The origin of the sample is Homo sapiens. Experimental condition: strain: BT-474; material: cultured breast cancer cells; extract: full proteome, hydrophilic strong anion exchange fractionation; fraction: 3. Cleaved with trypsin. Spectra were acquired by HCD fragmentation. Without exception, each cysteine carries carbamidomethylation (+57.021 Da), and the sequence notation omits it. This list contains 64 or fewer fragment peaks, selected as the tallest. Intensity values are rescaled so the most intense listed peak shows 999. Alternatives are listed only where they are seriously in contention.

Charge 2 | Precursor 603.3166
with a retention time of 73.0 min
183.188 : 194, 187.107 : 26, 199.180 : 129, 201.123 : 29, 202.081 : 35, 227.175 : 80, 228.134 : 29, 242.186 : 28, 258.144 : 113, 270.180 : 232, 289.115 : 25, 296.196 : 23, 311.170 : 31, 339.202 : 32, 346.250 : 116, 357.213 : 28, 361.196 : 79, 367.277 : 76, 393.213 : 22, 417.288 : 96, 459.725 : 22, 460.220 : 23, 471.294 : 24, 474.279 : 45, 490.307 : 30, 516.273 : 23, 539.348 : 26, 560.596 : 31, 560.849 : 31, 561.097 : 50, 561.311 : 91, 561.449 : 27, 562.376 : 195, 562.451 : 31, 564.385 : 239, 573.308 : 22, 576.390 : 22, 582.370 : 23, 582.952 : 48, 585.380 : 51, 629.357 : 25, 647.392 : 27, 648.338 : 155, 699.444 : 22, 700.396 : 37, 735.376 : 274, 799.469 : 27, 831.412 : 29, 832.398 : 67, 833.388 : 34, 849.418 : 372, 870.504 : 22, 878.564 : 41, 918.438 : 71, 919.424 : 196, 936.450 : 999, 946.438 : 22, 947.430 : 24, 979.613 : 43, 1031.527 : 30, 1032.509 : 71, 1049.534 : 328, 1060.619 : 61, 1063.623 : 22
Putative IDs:
- (carb)-LLSNSSSLWR | confident, 99%
PTMs: carbamylation on the N-terminus | Elemental formula: C52H84N16O17 | Precursor error: -1.2 ppm | Share of listed intensity explained: 59% | Protein's organism: Homo sapiens
Ion assignments:
183.188 : 194 unknown, 187.107 : 26 unknown, 199.180 : 129 unknown, 201.123 : 29 internal-LS, 202.081 : 35 internal-SN, 227.175 : 80 unknown, 228.134 : 29 unknown, 242.186 : 28 a2, 258.144 : 113 unknown, 270.180 : 232 b2, 289.115 : 25 internal-SNS, 296.196 : 23 unknown, 311.170 : 31 unknown, 339.202 : 32 b3-H2O, 346.250 : 116 unknown, 357.213 : 28 b3, 361.196 : 79 y2, 367.277 : 76 unknown, 393.213 : 22 unknown, 417.288 : 96 unknown, 459.725 : 22 y8-H2O 2+, 460.220 : 23 y8-NH3 2+, 471.294 : 24 unknown, 474.279 : 45 y3, 490.307 : 30 unknown, 516.273 : 23 unknown, 539.348 : 26 unknown, 560.596 : 31 unknown, 560.849 : 31 unknown, 561.097 : 50 unknown, 561.311 : 91 y4, 561.449 : 27 unknown, 562.376 : 195 unknown, 562.451 : 31 unknown, 564.385 : 239 unknown, 573.308 : 22 unknown, 576.390 : 22 unknown, 582.370 : 23 unknown, 582.952 : 48 unknown, 585.380 : 51 unknown, 629.357 : 25 unknown, 647.392 : 27 unknown, 648.338 : 155 y5, 699.444 : 22 unknown, 700.396 : 37 unknown, 735.376 : 274 y6, 799.469 : 27 unknown, 831.412 : 29 y7-H2O, 832.398 : 67 y7-NH3, 833.388 : 34 unknown, 849.418 : 372 y7, 870.504 : 22 unknown, 878.564 : 41 unknown, 918.438 : 71 y8-H2O, 919.424 : 196 y8-NH3, 936.450 : 999 y8, 946.438 : 22 unknown, 947.430 : 24 unknown, 979.613 : 43 unknown, 1031.527 : 30 unknown, 1032.509 : 71 y9-NH3, 1049.534 : 328 y9, 1060.619 : 61 unknown, 1063.623 : 22 unknown